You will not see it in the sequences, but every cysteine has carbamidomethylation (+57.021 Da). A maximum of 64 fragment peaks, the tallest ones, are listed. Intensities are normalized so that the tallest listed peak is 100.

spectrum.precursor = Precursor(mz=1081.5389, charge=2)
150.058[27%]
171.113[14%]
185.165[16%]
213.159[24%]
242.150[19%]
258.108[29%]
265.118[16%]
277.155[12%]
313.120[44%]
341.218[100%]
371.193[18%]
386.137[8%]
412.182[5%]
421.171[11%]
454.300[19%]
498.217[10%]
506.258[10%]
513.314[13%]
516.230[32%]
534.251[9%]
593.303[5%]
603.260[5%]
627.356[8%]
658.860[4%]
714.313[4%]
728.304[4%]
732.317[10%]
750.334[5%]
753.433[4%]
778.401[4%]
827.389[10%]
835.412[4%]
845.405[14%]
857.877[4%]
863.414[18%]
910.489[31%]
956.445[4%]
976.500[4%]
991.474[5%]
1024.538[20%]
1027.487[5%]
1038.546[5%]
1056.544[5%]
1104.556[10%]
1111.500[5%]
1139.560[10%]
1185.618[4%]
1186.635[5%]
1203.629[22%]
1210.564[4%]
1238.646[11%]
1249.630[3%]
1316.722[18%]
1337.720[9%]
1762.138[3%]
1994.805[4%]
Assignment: LVQLPTTTDSFLYLGAEYM - probable, 90%
Modifications: none | Elemental formula: C100H152N20O31S | Theoretical neutral mass: 2161.0653 Da | Precursor error: -1.0 ppm | Explained intensity: 55% | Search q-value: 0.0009 | Peptide ends: one end was not made by the enzyme | Order taken from the database: L1-V2, P5-S10, Y13-E17
Interpreted peaks:
150.058[27%] (y_1)
171.113[14%] (unknown)
185.165[16%] (a_2)
213.159[24%] (b_2)
242.150[19%] (int LGA)
258.108[29%] (int GAE)
265.118[16%] (unknown)
277.155[12%] (unknown)
313.120[44%] (y_2)
341.218[100%] (b_3)
371.193[18%] (int LGAE)
386.137[8%] (unknown)
412.182[5%] (unknown)
421.171[11%] (int GAEY)
454.300[19%] (b_4)
498.217[10%] (unknown)
506.258[10%] (unknown)
513.314[13%] (unknown)
516.230[32%] (int PTTTD)
534.251[9%] (unknown)
593.303[5%] (unknown)
603.260[5%] (int PTTTDS)
627.356[8%] (unknown)
658.860[4%] (unknown)
714.313[4%] (unknown)
728.304[4%] (unknown)
732.317[10%] (unknown)
750.334[5%] (unknown)
753.433[4%] (unknown)
778.401[4%] (unknown)
827.389[10%] (unknown)
835.412[4%] (unknown)
845.405[14%] (unknown)
857.877[4%] (unknown)
863.414[18%] (unknown)
910.489[31%] (unknown)
956.445[4%] (unknown)
976.500[4%] (unknown)
991.474[5%] (unknown)
1024.538[20%] (unknown)
1027.487[5%] (unknown)
1038.546[5%] (b_10-H2O)
1056.544[5%] (b_10)
1104.556[10%] (unknown)
1111.500[5%] (unknown)
1139.560[10%] (unknown)
1185.618[4%] (b_11-H2O)
1186.635[5%] (unknown)
1203.629[22%] (b_11)
1210.564[4%] (unknown)
1238.646[11%] (unknown)
1249.630[3%] (unknown)
1316.722[18%] (b_12)
1337.720[9%] (unknown)
1762.138[3%] (unknown)
1994.805[4%] (unknown)

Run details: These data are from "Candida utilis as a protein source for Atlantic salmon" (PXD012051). The biological source of the sample is Salmo salar. Sample details: material: blood plasma. Digestion of the proteins employed trypsin. What were the spectra measured on? Q Exactive.